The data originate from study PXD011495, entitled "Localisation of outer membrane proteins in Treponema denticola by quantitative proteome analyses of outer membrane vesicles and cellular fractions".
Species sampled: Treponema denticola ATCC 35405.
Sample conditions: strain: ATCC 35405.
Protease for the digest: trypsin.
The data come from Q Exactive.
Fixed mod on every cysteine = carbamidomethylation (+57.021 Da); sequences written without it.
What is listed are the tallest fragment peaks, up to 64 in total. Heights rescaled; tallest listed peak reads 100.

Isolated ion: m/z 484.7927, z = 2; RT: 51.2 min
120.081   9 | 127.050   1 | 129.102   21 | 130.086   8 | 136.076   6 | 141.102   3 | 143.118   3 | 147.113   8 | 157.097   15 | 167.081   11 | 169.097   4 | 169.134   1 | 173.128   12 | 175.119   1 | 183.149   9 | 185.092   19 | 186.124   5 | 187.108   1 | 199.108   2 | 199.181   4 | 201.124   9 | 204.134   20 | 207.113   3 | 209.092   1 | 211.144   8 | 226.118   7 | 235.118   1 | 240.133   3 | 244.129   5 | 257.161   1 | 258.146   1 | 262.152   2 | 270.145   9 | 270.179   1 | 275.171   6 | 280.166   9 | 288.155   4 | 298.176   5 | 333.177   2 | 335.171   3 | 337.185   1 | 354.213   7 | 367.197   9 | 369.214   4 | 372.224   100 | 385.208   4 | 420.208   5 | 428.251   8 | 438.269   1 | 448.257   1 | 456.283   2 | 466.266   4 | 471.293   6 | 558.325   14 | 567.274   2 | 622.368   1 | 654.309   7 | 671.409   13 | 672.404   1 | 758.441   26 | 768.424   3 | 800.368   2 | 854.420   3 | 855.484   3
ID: IPSLSVPAGK - very strong, 99%
Elemental formula: C44H77N11O13
Monoisotopic mass: 967.5702 Da
Precursor error: +0.6 ppm
Matched intensity: 79%
Bonds covered: 9 of 9
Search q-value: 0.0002
Protein match: Glutamyl-tRNA(Gln) amidotransferase subunit A (gatA, Q73Q68)
Stretches of unproven order: none
Peak assignments: 129.102 y1-18, 130.086 y1-17, 141.102 internal PA-28, 147.113 y1, 157.097 internal PS-28, 167.081 internal PS-18, 169.097 internal PA, 173.128 internal SL-28, 183.149 a2, 185.092 internal PS, 186.124 y2-18, 187.108 y2-17, 201.124 internal SL, 204.134 y2, 211.144 b2, 226.118 internal PAG, 257.161 y3-18, 258.146 y3-17, 270.145 internal SLS-18, 270.179 a3, 275.171 y3, 280.166 b3-18, 288.155 internal SLS, 298.176 b3, 354.213 y4-18, 372.224 y4, 385.208 internal PSLS, 428.251 y9(2+), 471.293 y5, 558.325 y6, 671.409 y7, 758.441 y8